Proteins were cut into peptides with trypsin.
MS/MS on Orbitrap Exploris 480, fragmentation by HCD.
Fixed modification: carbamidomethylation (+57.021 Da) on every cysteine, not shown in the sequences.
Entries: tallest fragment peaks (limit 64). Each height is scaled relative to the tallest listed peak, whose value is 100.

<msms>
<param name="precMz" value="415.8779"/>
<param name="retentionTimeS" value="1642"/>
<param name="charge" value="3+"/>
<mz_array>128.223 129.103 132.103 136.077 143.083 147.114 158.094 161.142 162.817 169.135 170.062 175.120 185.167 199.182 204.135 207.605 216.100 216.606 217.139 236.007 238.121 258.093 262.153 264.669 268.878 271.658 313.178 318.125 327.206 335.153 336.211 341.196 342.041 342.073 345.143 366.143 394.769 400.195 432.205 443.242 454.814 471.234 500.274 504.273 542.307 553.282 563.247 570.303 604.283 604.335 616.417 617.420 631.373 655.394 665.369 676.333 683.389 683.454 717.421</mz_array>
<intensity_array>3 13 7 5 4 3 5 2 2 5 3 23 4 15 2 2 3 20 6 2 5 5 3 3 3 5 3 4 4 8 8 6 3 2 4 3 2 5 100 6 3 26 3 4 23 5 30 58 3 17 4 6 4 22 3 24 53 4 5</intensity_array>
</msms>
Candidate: QRDAVLMPCR (99%)
Chemical formula: C50H88N18O15S2
Monoisotopic mass: 1244.6118 Da
Mass error: +0.1 ppm
Matched intensity: 68%
Bond coverage: 7 of 9
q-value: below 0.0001
Measured neutral mass: 1244.612 Da
Order taken from the database: Q1-D3
Marked peaks:
ion	m/z
y1	175.120
y2	335.153
y3	432.205
y3++	216.606
y4	563.247
y5	676.333
b3	400.195
b4	471.234
b5	570.303
b6	683.389
y1-NH3	158.094
y2-NH3	318.125
b5-NH3	553.282
a4	443.242
a5	542.307
a6	655.394
int. PC	258.093